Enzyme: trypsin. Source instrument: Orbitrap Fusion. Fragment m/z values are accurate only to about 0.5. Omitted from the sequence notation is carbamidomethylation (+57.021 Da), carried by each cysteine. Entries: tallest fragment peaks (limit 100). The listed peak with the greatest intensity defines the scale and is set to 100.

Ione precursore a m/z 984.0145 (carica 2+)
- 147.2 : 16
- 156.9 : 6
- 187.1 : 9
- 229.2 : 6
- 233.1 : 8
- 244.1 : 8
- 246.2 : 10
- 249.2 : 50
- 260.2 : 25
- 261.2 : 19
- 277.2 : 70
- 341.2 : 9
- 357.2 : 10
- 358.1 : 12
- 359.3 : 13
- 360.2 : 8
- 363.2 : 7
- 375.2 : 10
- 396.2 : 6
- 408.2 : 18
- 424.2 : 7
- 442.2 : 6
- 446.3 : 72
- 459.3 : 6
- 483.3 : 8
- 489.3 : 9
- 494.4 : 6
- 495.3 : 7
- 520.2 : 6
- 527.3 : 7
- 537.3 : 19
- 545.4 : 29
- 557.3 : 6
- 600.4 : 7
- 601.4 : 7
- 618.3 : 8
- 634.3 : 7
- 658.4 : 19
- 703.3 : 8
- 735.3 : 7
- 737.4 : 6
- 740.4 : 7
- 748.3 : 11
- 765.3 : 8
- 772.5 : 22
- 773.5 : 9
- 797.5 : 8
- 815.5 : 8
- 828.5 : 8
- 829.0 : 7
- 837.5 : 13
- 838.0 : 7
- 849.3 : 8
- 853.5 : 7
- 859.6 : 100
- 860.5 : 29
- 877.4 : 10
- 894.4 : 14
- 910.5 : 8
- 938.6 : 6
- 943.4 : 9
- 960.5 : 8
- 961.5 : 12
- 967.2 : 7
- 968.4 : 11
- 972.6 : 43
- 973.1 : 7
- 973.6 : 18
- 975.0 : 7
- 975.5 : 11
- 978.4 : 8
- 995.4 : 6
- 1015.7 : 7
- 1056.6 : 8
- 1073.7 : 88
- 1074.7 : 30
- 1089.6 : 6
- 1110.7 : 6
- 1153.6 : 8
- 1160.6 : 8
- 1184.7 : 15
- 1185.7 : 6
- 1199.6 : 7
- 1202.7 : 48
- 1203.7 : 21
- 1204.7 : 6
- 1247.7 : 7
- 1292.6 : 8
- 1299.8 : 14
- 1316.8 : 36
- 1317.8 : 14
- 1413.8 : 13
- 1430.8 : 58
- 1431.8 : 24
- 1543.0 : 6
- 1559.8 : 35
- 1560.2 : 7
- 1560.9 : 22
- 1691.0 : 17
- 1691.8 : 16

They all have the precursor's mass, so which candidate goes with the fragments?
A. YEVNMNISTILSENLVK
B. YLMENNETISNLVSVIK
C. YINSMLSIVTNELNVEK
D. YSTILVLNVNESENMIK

Candidate B: YLMENNETISNLVSVIK. Matched b and y ions by option: 4 for A, 22 for B, 6 for C and 3 for D.

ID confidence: high
Peaks accounted for: y1 = 147.2, a2 = 249.2, y2 = 260.2, b2 = 277.2, y3 = 359.3, b3 = 408.2, y4 = 446.3, b4-NH3 = 520.2, y5-H2O = 527.3, b4 = 537.3, y5 = 545.4, b5-NH3 = 634.3, y6 = 658.4, a6 = 737.4, b6-NH3 = 748.3, b6 = 765.3, y7 = 772.5, y7 isotope = 773.5, y8 = 859.6, y8 isotope = 860.5, b7-NH3 = 877.4, b7 = 894.4, y9 = 972.6, prec-H2O++ = 975.0, b8-NH3 = 978.4, b8 = 995.4, y10-NH3 = 1056.6, y10 = 1073.7, y10 isotope = 1074.7, y11-H2O = 1184.7, y11 = 1202.7, y11 isotope = 1203.7, b11-NH3 = 1292.6, y12-NH3 = 1299.8, y12 = 1316.8, y12 isotope = 1317.8, y13-NH3 = 1413.8, y13 = 1430.8, y13 isotope = 1431.8, y14 = 1559.8, y15 = 1691.0, y15 isotope = 1691.8